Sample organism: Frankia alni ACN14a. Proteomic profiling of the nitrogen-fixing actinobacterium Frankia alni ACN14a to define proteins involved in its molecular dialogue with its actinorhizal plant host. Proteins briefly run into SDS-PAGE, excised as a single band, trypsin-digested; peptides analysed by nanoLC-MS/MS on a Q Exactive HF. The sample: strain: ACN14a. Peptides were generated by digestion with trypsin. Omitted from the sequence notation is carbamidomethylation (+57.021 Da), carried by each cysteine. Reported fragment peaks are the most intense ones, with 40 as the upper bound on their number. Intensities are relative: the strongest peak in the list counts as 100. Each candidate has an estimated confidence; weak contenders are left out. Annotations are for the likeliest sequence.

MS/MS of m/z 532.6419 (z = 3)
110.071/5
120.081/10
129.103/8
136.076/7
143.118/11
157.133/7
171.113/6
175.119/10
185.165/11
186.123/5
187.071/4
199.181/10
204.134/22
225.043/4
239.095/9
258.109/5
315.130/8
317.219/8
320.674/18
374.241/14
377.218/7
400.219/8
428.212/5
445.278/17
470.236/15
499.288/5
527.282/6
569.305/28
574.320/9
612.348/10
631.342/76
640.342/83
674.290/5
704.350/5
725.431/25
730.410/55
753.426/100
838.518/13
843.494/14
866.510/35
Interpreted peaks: 204.134 [y2]; 317.219 [y3]; 374.241 [y4]; 445.278 [y5]; 574.320 [y6]; 631.342 [y7]; 730.410 [y8]; 843.494 [y9]; 470.236 [b4]; 569.305 [b5]; 640.342 [b6]; 320.674 [b6++]; 753.426 [b7]; 377.218 [b7++]; 866.510 [b8]; 129.103 [y1-H2O]; 186.123 [y2-H2O]; 612.348 [a6]; 725.431 [a7]; 838.518 [a8]; 143.118 [int. VA-CO]; 171.113 [int. VA]; 187.071 [int. GE]; 258.109 [int. GEA]; 315.130 [int. GEAG]
What it could be:
  RSPEVALIVGEAGIGK, probability 99%
Modified residues: none | Error: -0.2 ppm | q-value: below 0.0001 | Source protein: Adenylate cyclase (FRAAL6555, Q0RBK6) | Observed mass: 1594.904 Da